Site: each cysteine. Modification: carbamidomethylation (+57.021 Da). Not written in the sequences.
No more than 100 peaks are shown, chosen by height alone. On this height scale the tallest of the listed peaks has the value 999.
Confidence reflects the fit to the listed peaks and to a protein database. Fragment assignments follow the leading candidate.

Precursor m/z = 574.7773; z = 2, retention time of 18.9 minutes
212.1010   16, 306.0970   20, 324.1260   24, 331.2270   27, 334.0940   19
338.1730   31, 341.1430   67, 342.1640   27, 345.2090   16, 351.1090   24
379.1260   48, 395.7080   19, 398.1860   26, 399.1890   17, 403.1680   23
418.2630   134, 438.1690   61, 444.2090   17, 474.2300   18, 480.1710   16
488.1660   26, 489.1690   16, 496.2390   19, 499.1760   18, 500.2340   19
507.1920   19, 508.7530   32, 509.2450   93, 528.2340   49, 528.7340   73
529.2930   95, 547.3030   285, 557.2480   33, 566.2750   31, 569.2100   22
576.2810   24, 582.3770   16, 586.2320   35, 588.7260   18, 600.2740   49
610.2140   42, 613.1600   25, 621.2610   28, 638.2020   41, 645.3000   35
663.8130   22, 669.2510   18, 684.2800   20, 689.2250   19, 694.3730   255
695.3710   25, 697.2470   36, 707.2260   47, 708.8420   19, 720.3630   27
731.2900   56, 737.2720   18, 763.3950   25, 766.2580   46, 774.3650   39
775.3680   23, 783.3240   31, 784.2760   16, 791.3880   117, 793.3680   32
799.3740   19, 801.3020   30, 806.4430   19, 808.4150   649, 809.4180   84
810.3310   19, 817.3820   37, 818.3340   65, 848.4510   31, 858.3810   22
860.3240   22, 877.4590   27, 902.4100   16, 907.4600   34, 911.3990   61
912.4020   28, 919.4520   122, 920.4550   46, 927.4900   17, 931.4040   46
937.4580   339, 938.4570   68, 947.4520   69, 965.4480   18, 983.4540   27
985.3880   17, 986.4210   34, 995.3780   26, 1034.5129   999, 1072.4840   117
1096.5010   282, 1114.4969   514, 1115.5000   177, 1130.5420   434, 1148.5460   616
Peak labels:
* 331.2270 = y3 +LAK
* 418.2630 = y4 +S
* 547.3030 = y5 +E
* 694.3730 = y6 +F
* 808.4150 = y7 +N
* 937.4580 = y8 +E
* 1034.5129 = y9 +P
* 212.1010 = b2 +NP
* 341.1430 = b3 +E
* 731.2900 = b6 +NFE
* 818.3340 = b7 +S
* 931.4040 = b8 +L
* 529.2930 = y5-H2O
* 791.3880 = y7-NH3
* 395.7080 = y7-H2O²⁺
* 919.4520 = y8-H2O
* 508.7530 = y9-H2O²⁺
* 509.2450 = y9-NH3²⁺
* 801.3020 = b7-NH3
* 1148.5460 = precursor
* 695.3710 = y6 isotope
* 809.4180 = y7 isotope
* 920.4550 = y8-H2O isotope
* 938.4570 = y8 isotope
Proposed peptides:
- NPENFESLAK [99%]
Modified residues: none; Share of listed intensity explained: 55%; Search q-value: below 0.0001; Neutral mass: 1147.540 Da; Order taken from the database: A9-K10

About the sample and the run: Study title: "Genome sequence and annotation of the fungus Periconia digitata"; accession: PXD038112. This one is from Periconia digitata. Experimental condition: strain: Y3 (CNCM I-4278); material: mycelium. Proteins were digested with trypsin. Instrument: timsTOF Pro.